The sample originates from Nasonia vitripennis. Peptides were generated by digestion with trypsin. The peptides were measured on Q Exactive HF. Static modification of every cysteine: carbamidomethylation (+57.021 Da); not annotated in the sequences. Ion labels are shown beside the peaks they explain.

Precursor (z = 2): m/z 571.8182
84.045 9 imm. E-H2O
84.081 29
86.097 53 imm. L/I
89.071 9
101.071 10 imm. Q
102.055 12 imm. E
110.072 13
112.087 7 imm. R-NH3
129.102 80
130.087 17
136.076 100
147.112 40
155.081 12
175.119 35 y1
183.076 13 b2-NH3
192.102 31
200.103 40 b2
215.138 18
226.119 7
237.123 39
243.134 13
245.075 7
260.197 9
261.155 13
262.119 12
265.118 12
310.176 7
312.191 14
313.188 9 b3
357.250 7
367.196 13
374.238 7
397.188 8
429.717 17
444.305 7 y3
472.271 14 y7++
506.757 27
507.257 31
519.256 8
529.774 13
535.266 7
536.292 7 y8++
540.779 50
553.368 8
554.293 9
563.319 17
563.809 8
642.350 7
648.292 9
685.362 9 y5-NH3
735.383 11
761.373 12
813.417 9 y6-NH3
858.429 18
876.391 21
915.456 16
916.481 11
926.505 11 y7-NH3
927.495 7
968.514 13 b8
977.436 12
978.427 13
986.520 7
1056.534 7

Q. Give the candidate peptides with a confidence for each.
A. AQLQEEIRR - 0.95

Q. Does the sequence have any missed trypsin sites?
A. 1; cleavage was missed after R8.